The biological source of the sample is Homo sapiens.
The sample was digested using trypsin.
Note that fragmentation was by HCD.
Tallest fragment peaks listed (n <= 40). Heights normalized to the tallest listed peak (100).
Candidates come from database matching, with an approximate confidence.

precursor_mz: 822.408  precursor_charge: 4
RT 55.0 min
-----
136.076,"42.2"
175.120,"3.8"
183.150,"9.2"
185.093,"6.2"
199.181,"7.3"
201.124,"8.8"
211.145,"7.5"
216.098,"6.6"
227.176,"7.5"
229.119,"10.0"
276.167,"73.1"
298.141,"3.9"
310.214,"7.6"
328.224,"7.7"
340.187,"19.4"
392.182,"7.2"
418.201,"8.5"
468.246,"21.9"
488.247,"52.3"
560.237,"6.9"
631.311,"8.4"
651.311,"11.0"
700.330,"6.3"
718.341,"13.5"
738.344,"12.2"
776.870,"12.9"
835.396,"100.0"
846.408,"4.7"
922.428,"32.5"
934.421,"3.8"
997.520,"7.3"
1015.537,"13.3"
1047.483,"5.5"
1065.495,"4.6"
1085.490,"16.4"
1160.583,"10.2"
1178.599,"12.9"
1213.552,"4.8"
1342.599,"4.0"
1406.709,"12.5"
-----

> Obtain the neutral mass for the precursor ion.
First m/z − 1.00728, then × 4: 3285.603 Da.

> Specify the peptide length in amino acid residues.
28 residues long.

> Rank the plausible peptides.
ILTLTTNEEYLDLSQPLEQYSPSYPDTR - 0.99

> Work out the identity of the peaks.
136.076 immonium Y; 175.120 y1; 183.150 internal-PL-CO; 185.093 internal-SP; 199.181 a2; 201.124 internal-LS; 211.145 internal-PL; 216.098 internal-TN; 227.176 b2; 229.119 internal-LD; 276.167 y2; 310.214 b3-H2O; 328.224 b3; 340.187 internal-PLE; 392.182 internal-YLD; 418.201 y7++; 468.246 internal-QPLE; 488.247 y4; 560.237 internal-PSYPD; 631.311 internal-PLEQY; 651.311 y5; 718.341 internal-PLEQYS; 738.344 y6; 776.870 y13++; 835.396 y7; 922.428 y8; 997.520 b9-H2O; 1015.537 b9; 1085.490 y9; 1160.583 b10-H2O; 1178.599 b10; 1213.552 y10; 1342.599 y11; 1406.709 b12

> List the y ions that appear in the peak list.
y1, y2, y4, y5, y6, y7, y8, y9, y10, y11 and y13.

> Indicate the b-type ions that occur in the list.
b2, b3, b9, b10 and b12.